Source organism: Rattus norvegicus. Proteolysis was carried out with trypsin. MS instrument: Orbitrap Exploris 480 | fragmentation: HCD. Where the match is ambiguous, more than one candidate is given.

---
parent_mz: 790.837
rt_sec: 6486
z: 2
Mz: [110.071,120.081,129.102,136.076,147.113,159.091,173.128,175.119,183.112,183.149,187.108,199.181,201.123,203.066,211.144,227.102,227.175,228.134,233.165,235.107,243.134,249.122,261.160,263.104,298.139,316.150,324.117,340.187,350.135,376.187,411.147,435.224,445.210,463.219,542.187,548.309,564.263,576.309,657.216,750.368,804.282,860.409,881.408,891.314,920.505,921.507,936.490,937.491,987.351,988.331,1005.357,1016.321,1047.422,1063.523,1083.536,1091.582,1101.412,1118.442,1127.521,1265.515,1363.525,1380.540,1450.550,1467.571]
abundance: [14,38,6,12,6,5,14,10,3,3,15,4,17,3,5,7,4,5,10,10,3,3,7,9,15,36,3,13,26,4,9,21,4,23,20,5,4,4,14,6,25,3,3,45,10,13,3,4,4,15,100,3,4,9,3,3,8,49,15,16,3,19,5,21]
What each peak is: 175.119 (y1 +R), 324.117 (y2 +C(mmts)), 411.147 (y3 +S), 542.187 (y4 +M), 657.216 (y5 +D), 804.282 (y6 +F), 891.314 (y7 +S), 1005.357 (y8 +N), 1118.442 (y9 +L), 1265.515 (y10 +F), 1380.540 (y11 +D), 1467.571 (y12 +S), 201.123 (b2 +IS), 316.150 (b3 +D), 463.219 (b4 +F), 987.351 (y8-H2O), 988.331 (y8-NH3), 1101.412 (y9-NH3), 1450.550 (y12-NH3), 183.112 (b2-H2O), 298.139 (b3-H2O), 445.210 (b4-H2O), 173.128 (a2), 435.224 (a4), 203.066 (internal SD), 228.134 (internal LN), 233.165 (internal FL-CO), 235.107 (internal SF), 261.160 (internal FL), 263.104 (internal DF), 350.135 (internal SDF), 376.187 (internal DFL), 120.081 (imm(F))
Candidate: ISDFLNSFDMSC(mmts)R
Estimated probability: 99%
Modified residues: methylthio (MMTS) blocking on C12
Monoisotopic mass: 1579.6469 Da
Explained intensity: 76%
Order not fixed by the main ion series: none